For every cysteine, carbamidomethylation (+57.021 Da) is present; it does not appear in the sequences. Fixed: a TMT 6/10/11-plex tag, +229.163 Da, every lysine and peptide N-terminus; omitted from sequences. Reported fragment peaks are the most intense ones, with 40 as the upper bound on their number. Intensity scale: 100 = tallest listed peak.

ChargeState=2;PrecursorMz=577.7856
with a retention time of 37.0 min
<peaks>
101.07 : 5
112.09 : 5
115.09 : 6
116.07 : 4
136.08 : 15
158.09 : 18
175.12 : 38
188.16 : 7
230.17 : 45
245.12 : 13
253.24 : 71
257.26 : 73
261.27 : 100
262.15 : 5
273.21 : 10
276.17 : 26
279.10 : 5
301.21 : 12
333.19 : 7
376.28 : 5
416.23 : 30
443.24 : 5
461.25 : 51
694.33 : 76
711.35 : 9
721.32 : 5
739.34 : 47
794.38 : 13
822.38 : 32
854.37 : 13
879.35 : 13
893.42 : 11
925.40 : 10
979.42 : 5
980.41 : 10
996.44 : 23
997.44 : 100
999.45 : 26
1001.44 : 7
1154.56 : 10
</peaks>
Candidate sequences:
  ADYDQASR - very high
Chemical formula: C45[13C]4H76N13[15N]O18; Precursor error: -0.0 ppm; Explained intensity: 49%; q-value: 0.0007; Observed mass: 1153.557 Da; Order not shown by the fragments: Y3-D4
Peak identities: 175.12 y1, 262.15 y2, 333.19 y3, 461.25 y4, 739.34 y6, 854.37 y7, 301.21 b1, 416.23 b2, 694.33 b4, 822.38 b5, 893.42 b6, 158.09 y1-NH3, 245.12 y2-NH3, 443.24 y4-H2O, 721.32 y6-H2O, 273.21 a1, 794.38 a5, 1154.56 precursor, 279.10 internal DY, 101.07 Imm-Q, 112.09 Imm-R-NH3, 136.08 Imm-Y, 230.17 cleaved tag

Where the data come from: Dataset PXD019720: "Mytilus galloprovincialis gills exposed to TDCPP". Sampled organism(s): Mytilus galloprovincialis. Protease used: trypsin. Data acquired on LTQ Orbitrap Elite.